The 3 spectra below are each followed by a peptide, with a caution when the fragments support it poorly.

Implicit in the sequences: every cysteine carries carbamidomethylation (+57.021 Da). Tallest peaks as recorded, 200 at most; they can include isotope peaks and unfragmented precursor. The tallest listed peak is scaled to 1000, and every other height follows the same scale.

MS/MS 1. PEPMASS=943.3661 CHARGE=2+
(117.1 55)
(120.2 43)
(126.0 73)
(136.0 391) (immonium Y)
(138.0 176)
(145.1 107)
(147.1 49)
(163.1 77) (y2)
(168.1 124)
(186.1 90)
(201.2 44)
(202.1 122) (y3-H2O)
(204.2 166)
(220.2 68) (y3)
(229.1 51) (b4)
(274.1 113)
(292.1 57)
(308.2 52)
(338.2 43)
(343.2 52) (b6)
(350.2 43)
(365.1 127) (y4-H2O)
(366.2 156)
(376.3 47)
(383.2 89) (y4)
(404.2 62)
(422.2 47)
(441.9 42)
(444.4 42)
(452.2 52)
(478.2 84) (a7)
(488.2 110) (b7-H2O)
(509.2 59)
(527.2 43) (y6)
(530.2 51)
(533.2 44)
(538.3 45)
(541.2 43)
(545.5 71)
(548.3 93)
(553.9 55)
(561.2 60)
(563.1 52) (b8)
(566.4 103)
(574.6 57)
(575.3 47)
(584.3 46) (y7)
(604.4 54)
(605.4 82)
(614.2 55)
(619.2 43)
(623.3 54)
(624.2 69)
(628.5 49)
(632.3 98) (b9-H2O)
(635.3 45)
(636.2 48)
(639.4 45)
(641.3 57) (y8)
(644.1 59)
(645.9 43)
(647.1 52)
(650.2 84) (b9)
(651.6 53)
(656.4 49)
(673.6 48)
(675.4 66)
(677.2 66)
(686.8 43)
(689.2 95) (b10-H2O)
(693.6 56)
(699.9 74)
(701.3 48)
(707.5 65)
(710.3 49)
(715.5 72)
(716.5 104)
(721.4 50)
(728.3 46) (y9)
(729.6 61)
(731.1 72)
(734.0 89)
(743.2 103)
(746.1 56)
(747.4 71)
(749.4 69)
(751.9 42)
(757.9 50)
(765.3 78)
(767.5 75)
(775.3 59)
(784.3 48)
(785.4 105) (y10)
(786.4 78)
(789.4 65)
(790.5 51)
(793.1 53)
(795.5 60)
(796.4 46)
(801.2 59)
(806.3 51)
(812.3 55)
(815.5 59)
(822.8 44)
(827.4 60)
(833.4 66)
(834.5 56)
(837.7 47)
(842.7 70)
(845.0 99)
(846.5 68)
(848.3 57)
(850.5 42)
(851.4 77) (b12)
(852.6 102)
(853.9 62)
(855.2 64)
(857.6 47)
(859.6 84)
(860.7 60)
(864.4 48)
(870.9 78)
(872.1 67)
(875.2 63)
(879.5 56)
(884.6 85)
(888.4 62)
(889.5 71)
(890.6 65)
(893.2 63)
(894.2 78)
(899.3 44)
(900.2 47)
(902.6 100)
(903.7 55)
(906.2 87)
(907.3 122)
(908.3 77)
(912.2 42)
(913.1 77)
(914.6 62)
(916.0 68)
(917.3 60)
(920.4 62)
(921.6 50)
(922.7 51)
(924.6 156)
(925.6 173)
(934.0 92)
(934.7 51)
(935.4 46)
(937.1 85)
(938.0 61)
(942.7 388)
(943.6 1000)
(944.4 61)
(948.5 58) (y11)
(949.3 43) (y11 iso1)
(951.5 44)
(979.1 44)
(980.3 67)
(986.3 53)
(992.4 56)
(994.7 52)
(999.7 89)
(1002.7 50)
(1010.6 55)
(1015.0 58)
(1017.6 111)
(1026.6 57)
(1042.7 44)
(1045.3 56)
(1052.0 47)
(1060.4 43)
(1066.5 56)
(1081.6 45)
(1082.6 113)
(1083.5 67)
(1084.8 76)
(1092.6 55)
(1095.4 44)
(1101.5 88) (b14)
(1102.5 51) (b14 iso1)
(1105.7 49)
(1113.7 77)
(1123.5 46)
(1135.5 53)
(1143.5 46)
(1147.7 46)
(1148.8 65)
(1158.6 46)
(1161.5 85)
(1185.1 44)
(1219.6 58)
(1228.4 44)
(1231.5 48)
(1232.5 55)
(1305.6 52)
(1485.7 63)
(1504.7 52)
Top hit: GGGGGGYGSGGSSYGSGGGSYGSG (prob. 90%)
Monoisotopic mass: 1884.7147 Da
Explained intensity: 14%

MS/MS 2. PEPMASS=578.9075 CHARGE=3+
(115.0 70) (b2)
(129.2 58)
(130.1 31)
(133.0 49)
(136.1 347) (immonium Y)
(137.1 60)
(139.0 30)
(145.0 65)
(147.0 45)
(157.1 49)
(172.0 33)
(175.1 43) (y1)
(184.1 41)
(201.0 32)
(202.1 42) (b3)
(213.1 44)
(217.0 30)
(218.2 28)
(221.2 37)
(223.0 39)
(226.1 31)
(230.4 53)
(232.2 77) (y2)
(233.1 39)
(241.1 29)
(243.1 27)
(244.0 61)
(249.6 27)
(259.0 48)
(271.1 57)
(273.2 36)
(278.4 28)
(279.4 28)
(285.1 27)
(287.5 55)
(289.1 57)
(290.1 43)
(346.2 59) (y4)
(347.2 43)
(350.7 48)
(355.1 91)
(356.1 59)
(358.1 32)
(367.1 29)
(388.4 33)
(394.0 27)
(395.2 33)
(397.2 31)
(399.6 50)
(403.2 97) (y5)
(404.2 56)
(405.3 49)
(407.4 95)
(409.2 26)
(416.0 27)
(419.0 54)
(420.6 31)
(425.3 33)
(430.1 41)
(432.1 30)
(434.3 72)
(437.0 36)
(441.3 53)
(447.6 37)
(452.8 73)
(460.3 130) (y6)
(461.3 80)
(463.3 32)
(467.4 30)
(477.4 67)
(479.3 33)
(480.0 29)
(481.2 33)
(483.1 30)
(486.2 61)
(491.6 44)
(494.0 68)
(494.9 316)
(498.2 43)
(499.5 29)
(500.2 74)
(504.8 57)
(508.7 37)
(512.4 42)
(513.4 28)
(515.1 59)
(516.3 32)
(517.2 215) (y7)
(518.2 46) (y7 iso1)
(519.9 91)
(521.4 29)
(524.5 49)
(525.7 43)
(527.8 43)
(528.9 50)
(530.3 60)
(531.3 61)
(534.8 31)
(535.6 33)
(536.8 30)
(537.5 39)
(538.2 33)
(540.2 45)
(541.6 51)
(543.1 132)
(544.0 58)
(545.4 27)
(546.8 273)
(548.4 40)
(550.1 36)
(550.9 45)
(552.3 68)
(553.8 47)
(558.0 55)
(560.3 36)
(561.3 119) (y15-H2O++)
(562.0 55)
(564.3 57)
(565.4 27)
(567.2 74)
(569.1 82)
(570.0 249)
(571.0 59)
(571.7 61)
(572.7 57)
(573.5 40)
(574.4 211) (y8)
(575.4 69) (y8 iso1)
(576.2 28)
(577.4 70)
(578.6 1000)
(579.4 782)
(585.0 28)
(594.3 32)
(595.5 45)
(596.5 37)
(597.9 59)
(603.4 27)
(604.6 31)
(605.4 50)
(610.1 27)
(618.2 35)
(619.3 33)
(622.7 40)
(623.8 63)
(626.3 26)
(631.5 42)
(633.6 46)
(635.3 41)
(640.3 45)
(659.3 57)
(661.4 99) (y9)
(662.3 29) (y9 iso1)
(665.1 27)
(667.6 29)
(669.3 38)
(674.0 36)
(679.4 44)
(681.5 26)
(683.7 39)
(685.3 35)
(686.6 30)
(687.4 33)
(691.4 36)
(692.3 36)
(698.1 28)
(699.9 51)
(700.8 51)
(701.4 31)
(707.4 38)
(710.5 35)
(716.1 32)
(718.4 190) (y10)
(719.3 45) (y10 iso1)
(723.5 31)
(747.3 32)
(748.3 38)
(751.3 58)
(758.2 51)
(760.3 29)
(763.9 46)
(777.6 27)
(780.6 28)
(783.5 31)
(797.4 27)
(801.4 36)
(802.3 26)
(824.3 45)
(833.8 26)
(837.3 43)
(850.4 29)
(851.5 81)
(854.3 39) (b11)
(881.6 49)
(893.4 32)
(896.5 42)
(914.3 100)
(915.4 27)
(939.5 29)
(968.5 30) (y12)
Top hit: GGSSYGSGGGSYGSGGGGGGGR (prob. 99%)
Monoisotopic mass: 1733.6990 Da
Explained intensity: 16%

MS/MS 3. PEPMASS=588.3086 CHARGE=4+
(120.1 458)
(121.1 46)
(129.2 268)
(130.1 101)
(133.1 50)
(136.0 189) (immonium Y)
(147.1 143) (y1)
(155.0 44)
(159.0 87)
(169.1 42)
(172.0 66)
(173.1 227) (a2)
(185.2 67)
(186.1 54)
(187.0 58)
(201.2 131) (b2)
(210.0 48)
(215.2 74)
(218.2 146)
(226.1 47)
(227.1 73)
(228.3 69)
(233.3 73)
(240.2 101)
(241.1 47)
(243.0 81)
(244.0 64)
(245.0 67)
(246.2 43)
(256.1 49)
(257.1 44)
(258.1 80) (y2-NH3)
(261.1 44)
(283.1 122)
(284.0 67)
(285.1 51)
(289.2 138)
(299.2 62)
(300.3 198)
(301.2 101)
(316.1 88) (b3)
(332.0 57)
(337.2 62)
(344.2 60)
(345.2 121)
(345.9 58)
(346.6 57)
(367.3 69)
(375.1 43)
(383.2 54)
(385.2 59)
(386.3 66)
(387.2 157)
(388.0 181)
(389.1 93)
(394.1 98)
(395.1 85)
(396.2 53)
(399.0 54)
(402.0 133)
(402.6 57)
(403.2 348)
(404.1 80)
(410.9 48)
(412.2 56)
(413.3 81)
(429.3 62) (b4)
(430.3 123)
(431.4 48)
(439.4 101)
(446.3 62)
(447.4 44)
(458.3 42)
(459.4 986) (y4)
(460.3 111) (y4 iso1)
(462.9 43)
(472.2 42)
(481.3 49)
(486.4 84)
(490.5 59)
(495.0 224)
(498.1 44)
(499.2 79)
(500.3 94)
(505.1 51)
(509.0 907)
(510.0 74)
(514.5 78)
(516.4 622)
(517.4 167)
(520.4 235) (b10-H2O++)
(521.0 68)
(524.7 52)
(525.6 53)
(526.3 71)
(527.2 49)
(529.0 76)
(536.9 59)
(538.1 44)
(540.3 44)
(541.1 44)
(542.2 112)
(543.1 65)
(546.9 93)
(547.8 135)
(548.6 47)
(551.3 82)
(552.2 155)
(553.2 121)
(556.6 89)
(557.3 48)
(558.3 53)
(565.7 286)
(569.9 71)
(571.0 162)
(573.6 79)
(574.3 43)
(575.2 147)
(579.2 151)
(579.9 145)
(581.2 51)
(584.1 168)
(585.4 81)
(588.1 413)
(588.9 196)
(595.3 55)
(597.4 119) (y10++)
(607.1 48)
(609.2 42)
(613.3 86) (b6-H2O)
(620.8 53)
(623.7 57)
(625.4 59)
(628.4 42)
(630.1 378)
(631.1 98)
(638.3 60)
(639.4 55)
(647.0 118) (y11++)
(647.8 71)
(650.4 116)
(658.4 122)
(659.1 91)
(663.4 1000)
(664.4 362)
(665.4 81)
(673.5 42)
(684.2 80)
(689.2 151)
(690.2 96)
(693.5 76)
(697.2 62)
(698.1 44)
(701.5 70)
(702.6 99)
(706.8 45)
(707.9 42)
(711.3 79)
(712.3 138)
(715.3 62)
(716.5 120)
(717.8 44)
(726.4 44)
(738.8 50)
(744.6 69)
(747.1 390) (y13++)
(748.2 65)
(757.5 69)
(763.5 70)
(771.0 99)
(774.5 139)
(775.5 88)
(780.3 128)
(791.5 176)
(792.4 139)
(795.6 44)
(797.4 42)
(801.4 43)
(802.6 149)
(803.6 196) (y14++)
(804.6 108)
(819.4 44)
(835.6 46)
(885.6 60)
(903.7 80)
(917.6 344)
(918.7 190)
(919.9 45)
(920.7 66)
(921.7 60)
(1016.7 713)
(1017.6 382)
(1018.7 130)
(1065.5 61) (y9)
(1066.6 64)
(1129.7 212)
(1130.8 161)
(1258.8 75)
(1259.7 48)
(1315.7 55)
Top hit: SLDLDSIIAEVKAQYEDIAQK as its M+1 isotope (prob. 65%); else SLDLDSIIAEVKAQYEDIAQ(deam)K (prob. 20%)

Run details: Biological source: Homo sapiens. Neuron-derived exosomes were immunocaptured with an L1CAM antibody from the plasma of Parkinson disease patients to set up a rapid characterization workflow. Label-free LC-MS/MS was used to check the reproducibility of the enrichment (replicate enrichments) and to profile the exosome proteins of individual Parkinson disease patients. Digestion was done with trypsin. The measurements used Orbitrap Fusion as the mass spectrometer and HCD for fragmentation. Fragment tolerance: 0.5 m/z.